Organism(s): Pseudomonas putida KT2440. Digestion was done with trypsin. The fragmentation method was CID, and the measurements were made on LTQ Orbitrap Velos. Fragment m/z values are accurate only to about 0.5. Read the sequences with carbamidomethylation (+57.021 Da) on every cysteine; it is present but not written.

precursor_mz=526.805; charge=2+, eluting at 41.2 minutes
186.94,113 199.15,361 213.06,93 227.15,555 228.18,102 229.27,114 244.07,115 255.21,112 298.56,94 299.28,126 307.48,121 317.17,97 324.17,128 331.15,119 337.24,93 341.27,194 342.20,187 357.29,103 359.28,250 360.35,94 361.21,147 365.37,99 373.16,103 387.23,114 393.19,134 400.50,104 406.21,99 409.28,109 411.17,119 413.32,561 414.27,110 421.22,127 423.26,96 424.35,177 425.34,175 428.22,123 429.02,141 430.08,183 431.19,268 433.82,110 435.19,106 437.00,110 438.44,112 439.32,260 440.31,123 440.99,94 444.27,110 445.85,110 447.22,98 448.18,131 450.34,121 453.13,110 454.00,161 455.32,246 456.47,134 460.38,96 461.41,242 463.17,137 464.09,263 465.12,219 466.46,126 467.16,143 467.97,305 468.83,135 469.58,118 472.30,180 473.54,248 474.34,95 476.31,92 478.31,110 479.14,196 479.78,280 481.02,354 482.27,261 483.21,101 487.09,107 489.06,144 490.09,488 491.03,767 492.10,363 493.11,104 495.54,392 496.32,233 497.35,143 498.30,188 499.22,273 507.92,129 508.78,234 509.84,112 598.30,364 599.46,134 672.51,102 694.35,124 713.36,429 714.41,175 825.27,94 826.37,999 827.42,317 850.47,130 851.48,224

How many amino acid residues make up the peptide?
Length: 10 residues.

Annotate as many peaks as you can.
[(199.15, "a2"), (227.15, "b2"), (359.28, "y3"), (455.32, "b4"), (598.30, "y6"), (599.46, "y6 iso1"), (694.35, "b7"), (713.36, "y7"), (714.41, "y7 iso1"), (826.37, "y8"), (827.42, "y8 iso1")]

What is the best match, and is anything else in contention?
#1 ILLDAPAPSR (prob. 0.95)

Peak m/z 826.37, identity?
m/z 826.37 = y8; the last 8 residues (LDAPAPSR), charge 1+.

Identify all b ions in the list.
b2, b4 and b7.